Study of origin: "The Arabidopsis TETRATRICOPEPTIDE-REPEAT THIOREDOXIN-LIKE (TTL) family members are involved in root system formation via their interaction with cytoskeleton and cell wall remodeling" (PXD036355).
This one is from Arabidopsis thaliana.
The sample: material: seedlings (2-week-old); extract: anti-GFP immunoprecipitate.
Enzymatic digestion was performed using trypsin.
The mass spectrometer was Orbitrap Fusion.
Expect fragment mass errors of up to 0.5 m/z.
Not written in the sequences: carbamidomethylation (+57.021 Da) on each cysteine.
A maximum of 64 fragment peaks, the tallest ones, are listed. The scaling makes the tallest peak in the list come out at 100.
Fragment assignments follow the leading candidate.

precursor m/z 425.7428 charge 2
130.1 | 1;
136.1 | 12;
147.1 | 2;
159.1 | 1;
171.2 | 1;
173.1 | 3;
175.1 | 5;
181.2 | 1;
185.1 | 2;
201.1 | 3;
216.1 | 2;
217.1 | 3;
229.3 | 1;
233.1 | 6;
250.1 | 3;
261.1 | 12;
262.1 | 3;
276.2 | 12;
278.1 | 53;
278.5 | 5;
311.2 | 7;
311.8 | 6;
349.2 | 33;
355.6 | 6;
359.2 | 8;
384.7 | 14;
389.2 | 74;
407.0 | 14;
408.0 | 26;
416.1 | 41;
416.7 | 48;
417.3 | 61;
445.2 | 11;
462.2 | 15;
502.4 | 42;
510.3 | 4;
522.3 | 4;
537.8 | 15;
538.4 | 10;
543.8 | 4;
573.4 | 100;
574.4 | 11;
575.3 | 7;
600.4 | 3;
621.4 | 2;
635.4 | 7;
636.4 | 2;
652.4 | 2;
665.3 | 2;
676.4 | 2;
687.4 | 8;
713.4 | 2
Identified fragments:
| m/z | ion |
|---|---|
| 175.1 | y1 +R |
| 276.2 | y2 +T |
| 389.2 | y3 +L |
| 502.4 | y4 +I |
| 573.4 | y5 +A |
| 687.4 | y6 +N |
| 278.1 | b2 +YN |
| 349.2 | b3 +A |
| 462.2 | b4 +I |
| 575.3 | b5 +L |
| 676.4 | b6 +T |
| 261.1 | b2-NH3 |
| 445.2 | b4-NH3 |
| 250.1 | a2 |
| 416.7 | precursor-H2O++ |
| 574.4 | y5 isotope |
Sequence: YNAILTR (confidence 0.99)
Molecular formula: C38H63N11O11
Share of listed intensity explained: 60%
Specificity: one end was not made by the enzyme
Residues the ladder does not order: none